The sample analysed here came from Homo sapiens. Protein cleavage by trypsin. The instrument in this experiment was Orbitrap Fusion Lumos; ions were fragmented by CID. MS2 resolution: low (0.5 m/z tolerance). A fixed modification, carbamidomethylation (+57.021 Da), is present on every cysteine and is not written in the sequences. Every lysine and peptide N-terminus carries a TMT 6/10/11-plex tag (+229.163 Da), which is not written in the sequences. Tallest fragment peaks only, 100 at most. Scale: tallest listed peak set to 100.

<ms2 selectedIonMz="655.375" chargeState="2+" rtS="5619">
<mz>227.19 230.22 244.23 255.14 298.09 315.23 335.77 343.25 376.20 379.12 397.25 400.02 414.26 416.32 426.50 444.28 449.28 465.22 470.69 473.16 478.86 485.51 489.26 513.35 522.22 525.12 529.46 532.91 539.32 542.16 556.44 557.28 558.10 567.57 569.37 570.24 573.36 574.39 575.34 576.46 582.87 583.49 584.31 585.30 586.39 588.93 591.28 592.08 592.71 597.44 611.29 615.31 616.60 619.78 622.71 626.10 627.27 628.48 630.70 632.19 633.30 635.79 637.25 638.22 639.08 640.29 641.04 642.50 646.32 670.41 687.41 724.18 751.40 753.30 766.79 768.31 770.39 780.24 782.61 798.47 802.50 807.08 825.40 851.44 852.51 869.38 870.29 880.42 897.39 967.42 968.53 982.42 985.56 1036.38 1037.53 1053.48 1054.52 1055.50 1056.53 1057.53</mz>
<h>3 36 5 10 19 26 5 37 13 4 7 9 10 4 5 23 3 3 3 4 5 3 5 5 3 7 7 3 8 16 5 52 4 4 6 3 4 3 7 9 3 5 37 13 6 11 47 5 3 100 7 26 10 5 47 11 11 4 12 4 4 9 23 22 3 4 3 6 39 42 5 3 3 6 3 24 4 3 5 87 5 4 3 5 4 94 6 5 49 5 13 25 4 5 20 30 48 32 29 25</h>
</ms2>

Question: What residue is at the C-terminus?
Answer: R, that is, arginine.

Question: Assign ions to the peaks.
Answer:
  244.23 y2-H3PO4
  315.23 a1 or y3-H3PO4
  343.25 b1
  414.26 y4-H3PO4
  416.32 a2
  444.28 b2
  539.32 b3-H2O
  542.16 y5-H3PO4
  557.28 b3
  558.10 b3 isotope
  640.29 y5
  646.32 precursor-H2O 2+
  670.41 b4
  753.30 y6
  768.31 y7-H3PO4
  798.47 b5
  869.38 y8-H3PO4
  870.29 y8-H3PO4 isotope
  967.42 y8
  968.53 b7
  1037.53 b8-H3PO4

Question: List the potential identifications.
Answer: LTLLQVAS(ph)R
Match confidence: almost certain, 99%
Could also be: none

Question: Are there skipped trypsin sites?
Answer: Count: 0.